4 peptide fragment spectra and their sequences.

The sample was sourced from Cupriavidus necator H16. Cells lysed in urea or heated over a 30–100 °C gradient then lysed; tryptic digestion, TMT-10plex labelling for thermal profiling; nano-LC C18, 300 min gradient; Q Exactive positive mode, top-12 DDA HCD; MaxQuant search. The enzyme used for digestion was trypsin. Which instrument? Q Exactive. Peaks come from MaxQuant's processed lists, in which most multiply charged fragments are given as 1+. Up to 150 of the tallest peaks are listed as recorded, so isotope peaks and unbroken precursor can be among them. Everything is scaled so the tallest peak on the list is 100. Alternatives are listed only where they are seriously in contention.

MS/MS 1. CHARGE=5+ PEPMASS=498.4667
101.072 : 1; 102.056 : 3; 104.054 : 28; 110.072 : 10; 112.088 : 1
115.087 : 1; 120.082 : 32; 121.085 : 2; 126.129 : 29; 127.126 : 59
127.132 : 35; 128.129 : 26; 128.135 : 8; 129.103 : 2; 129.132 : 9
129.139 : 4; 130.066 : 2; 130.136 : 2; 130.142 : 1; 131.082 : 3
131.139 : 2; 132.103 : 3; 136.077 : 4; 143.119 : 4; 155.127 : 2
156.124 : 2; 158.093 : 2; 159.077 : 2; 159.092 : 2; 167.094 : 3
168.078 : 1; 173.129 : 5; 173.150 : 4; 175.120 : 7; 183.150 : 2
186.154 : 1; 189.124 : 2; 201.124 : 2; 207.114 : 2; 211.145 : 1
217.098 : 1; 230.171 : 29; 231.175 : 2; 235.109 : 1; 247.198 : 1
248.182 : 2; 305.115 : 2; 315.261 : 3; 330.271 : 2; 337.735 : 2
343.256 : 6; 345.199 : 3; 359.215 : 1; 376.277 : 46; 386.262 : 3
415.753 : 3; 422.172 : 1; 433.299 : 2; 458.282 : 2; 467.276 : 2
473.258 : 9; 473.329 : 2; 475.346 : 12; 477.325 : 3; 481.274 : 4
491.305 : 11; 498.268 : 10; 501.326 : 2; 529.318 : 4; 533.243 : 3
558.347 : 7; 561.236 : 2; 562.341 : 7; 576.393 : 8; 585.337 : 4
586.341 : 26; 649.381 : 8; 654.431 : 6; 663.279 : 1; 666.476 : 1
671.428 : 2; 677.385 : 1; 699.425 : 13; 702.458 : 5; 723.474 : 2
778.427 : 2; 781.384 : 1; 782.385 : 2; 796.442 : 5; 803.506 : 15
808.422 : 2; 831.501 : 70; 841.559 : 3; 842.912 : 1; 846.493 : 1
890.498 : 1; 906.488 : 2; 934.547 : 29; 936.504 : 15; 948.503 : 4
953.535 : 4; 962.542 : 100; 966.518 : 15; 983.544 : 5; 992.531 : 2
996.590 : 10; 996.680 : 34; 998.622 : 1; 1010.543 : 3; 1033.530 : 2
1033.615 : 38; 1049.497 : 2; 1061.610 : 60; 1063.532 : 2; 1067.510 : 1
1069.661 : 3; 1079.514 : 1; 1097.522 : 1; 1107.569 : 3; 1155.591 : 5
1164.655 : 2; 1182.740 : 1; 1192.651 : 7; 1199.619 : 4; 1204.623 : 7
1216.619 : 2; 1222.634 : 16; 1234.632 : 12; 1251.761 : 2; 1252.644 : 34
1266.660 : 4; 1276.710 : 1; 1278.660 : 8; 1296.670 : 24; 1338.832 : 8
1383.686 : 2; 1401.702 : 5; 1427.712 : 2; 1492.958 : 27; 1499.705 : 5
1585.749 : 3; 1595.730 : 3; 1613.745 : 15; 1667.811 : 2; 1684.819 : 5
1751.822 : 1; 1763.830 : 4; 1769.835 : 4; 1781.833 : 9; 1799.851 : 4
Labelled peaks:
y(1): 376.277
y(2): 475.346
y(3): 576.393
y(9): 1199.619
y(10): 1296.670
y(11): 1427.712
b(1): 345.199
b(2): 702.458
b(3): 831.501
b(4): 962.542
b(5): 1061.610
b(6): 1192.651
b(9): 1499.705
b(10): 1613.745
b(12): 1799.851
y(10)-H2O: 1278.660
y(14)-NH3: 1769.835
b(4)-NH3 2+: 473.258
b(10)-H2O: 1595.730
b(12)-H2O: 1781.833
a(3): 803.506
a(4): 934.547
a(5): 1033.615
a(6): 1164.655
a(10): 1585.749
int SI-CO: 173.129
int SI: 201.124
E immonium: 102.056
M immonium: 104.054
intact tag: 230.171
tag reporter: 126.129
tag reporter: 127.126
tag reporter: 127.132
tag reporter: 128.129
tag reporter: 128.135
tag reporter: 129.132
tag reporter: 129.139
tag reporter: 130.136
tag reporter: 130.142
tag reporter: 131.139
intact tag M+1: 231.175
Putative peptide: (+229.16)-DK(+229.16)EMVMPGDNVSITVK(+229.16) and a calcium ion in place of two protons (+37.947 Da), position not fixed by the fragments
Estimated confidence: 0.90

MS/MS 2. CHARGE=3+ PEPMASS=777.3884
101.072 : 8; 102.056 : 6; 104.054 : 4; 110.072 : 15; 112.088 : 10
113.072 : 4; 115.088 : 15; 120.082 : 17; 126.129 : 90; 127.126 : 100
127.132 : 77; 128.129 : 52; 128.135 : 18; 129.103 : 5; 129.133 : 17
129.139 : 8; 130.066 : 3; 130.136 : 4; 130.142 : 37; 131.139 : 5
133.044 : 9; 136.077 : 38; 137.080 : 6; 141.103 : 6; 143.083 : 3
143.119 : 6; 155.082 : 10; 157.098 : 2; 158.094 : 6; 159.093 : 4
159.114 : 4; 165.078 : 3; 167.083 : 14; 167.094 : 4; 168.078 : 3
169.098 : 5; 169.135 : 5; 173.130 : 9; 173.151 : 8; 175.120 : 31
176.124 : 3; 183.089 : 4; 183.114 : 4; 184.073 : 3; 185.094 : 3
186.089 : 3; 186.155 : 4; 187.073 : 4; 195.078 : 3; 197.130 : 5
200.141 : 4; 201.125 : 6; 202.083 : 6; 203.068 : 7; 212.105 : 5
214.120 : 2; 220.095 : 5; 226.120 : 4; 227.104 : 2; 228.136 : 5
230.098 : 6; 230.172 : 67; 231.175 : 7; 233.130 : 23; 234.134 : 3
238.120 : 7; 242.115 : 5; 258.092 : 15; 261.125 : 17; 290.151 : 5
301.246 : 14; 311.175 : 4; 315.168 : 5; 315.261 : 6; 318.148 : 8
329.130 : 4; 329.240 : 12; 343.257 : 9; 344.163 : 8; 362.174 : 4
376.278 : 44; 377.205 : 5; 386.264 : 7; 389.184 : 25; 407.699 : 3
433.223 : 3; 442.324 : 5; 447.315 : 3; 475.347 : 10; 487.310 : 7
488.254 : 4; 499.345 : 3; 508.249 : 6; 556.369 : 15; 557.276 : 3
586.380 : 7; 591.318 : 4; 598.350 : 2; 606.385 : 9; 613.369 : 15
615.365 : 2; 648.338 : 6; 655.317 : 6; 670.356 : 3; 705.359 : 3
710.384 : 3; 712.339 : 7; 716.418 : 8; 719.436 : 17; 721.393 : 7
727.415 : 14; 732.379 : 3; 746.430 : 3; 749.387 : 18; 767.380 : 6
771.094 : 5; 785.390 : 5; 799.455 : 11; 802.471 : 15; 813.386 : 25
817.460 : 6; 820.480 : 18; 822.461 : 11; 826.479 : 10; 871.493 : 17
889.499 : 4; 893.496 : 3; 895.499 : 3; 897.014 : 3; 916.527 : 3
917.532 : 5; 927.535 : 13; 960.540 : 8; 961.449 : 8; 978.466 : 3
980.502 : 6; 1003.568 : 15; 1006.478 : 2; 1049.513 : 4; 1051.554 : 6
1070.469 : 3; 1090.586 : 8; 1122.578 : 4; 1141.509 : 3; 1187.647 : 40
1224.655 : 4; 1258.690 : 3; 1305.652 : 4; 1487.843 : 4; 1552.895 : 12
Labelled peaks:
y(1): 175.120
y(5): 613.369
y(6): 727.415
y(7): 826.479
y(8): 927.535
y(9): 1090.586
y(10): 1187.647
y(11): 1258.690
b(1): 377.205
b(2): 508.249
b(3): 655.317
b(4): 712.339
b(5): 813.386
b(7): 1070.469
b(8): 1141.509
y(1)-NH3: 158.094
y(6)-NH3: 710.384
y(13)-H2O 2+: 749.387
b(3)-CH4SO: 591.318
b(4)-CH4SO: 648.338
b(7)-CH4SO: 1006.478
a(5): 785.390
int VNP: 311.175
int TVN: 315.168
int PC(+57.02)A: 329.130
int PYT-H2O: 344.163
int PYT: 362.174
E immonium: 102.056
M immonium: 104.054
R-NH3 immonium: 112.088
F immonium: 120.082
C(cam) immonium: 133.044
Y immonium: 136.077
intact tag: 230.172
tag reporter: 126.129
tag reporter: 127.126
tag reporter: 127.132
tag reporter: 128.129
tag reporter: 128.135
tag reporter: 129.133
tag reporter: 129.139
tag reporter: 130.136
tag reporter: 130.142
tag reporter: 131.139
Y immonium M+1: 137.080
y(1) M+1: 176.124
intact tag M+1: 231.175
Putative peptide: (+229.16)-M(+15.99)MFGTPC(+57.02)APYTVNPVLER with an M+2 precursor
Estimated confidence: 0.90
Could also be: (+229.16)-MM(+15.99)FGTPC(+57.02)APYTVNPVLER with an M+2 precursor, 0.10
Positional isomers that this scan does not fully resolve.
Calculated mass: 2327.1315 Da | Cleavages seen: 13 of 17 | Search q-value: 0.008 | Order not shown by the fragments: P6-C7, P14-E17

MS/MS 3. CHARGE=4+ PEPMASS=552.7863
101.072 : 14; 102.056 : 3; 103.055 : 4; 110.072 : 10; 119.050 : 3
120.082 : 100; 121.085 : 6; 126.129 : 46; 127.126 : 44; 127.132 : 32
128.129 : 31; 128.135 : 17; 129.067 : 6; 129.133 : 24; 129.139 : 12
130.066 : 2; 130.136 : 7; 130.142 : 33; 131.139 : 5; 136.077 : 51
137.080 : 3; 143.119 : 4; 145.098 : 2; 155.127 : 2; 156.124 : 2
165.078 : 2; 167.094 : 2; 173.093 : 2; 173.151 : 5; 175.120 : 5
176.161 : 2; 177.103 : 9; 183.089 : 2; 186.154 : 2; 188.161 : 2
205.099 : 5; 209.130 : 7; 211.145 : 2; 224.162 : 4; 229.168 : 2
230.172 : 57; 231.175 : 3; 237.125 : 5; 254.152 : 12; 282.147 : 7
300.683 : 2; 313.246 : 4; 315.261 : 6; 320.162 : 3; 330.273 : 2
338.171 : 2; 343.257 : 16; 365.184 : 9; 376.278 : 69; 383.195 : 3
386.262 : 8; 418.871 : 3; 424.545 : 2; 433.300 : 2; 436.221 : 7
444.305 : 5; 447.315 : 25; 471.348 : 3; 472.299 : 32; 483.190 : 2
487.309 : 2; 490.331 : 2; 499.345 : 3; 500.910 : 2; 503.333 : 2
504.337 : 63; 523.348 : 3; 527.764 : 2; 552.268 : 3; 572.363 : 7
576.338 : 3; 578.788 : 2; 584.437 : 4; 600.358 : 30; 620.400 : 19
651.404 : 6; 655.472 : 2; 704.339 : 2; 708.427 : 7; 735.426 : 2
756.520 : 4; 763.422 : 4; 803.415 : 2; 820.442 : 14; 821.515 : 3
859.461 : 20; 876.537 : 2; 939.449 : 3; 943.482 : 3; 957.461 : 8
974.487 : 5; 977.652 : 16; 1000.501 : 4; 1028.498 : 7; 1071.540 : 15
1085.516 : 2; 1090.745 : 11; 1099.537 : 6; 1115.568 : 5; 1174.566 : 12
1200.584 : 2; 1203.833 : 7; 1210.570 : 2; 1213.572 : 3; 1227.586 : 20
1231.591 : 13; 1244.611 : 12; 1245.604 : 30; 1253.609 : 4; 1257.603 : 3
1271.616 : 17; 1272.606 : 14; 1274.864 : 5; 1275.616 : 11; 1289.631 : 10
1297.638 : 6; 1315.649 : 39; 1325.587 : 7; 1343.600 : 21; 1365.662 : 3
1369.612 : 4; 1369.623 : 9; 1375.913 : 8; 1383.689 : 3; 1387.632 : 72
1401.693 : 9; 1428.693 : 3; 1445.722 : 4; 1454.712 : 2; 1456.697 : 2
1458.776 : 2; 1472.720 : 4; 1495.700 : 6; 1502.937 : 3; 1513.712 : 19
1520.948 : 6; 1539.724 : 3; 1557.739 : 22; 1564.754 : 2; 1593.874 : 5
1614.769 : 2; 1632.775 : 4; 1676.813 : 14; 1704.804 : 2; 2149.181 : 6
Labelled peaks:
y(1): 376.278
y(2): 447.315
y(2) 2+: 224.162
y(3): 504.337
y(4): 651.404
y(5): 708.427
y(6): 821.515
y(7): 974.487
y(9): 1174.566
y(10): 1275.616
y(12): 1445.722
b(1): 343.257
b(2): 472.299
b(3): 600.358
b(4): 763.422
b(5): 820.442
b(10): 1387.632
b(12): 1557.739
b(13): 1704.804
y(3)-NH3: 487.309
y(7)-NH3: 957.461
y(8)-H2O: 1085.516
y(9)-H2O 2+: 578.788
y(10)-H2O: 1257.603
y(12)-NH3: 1428.693
b(5)-NH3: 803.415
b(10)-H2O: 1369.612
b(12)-H2O: 1539.724
a(1): 315.261
a(2): 444.305
a(3): 572.363
a(4): 735.426
a(13): 1676.813
int GA: 129.067
int TA-CO: 145.098
int TA: 173.093
int GF-CO: 177.103
int GF: 205.099
Q immonium: 101.072
E immonium: 102.056
F immonium: 120.082
Y immonium: 136.077
intact tag: 230.172
tag reporter: 126.129
tag reporter: 127.126
tag reporter: 127.132
tag reporter: 128.129
tag reporter: 128.135
tag reporter: 129.133
tag reporter: 129.139
tag reporter: 130.136
tag reporter: 130.142
tag reporter: 131.139
F immonium M+1: 121.085
Y immonium M+1: 137.080
intact tag M+1: 231.175
Putative peptide: (+229.16)-IEQYGLTAEDLGFGAK(+229.16) + a calcium ion in place of two protons (+37.947 Da) (site open)
Estimated confidence: 0.90

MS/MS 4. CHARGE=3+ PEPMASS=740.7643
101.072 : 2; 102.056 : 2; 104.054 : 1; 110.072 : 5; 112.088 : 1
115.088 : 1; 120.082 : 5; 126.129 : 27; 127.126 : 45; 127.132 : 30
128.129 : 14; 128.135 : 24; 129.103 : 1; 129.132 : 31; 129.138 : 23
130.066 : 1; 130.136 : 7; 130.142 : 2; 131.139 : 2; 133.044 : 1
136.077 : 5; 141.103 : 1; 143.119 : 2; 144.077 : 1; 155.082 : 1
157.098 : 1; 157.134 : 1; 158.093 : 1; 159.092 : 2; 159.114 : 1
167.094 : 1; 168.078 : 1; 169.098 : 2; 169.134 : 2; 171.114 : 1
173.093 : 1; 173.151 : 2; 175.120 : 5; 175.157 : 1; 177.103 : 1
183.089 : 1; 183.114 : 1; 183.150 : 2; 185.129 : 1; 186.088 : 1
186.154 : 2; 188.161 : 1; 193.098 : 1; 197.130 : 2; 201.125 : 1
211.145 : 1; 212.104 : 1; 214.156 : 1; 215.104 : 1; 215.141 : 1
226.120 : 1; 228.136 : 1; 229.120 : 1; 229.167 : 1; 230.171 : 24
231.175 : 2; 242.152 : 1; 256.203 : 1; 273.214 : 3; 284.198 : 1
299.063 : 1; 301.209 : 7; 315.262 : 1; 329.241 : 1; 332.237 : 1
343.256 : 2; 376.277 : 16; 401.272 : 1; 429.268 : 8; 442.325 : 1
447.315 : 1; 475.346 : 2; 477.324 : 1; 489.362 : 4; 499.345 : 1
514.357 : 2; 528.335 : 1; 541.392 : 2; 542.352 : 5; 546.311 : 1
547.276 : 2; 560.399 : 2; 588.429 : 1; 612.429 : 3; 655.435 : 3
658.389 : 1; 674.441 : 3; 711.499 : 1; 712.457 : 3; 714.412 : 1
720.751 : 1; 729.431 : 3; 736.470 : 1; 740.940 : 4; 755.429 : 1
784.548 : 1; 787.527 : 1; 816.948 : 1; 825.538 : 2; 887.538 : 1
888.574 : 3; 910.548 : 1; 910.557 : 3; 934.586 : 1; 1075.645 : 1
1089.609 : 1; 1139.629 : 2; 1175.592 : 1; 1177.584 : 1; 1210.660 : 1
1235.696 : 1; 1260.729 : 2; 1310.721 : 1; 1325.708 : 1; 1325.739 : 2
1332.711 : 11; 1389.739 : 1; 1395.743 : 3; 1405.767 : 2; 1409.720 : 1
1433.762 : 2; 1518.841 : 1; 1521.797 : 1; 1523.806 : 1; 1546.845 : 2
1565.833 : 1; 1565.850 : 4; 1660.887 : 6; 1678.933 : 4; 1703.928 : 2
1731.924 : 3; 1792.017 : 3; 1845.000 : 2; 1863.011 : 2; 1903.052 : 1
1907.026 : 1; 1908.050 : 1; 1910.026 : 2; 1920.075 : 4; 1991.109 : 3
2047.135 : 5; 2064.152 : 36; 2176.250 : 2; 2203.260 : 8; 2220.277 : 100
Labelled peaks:
y(1): 376.277
y(2): 489.362
y(3): 560.399
y(4): 674.441
y(5): 787.527
y(6): 888.574
y(9): 1139.629
y(10): 1210.660
y(12): 1395.743
y(14): 1565.850
y(15): 1678.933
y(16): 1792.017
y(17): 1920.075
b(1): 301.209
b(2): 429.268
b(3): 542.352
b(4): 655.435
b(5): 712.457
b(6): 825.538
b(12): 1332.711
b(13): 1433.762
b(14): 1546.845
b(15): 1660.887
b(16): 1731.924
b(17): 1845.000
y(17)-NH3: 1903.052
a(1): 273.214
a(2): 401.272
a(3): 514.357
a(13): 1405.767
a(14): 1518.841
a(16): 1703.928
p: 2220.277
int AGG: 186.088
int GLA: 242.152
int ILG: 284.198
Q immonium: 101.072
intact tag: 230.171
tag reporter: 126.129
tag reporter: 127.126
tag reporter: 127.132
tag reporter: 128.129
tag reporter: 128.135
tag reporter: 129.132
tag reporter: 129.138
tag reporter: 130.136
tag reporter: 130.142
tag reporter: 131.139
intact tag M+1: 231.175
Putative peptide: (+229.16)-AQILGLANAGGDTINAIK(+229.16) with a sodium ion in place of a proton (+21.982 Da) (unlocalised)
Estimated confidence: 0.90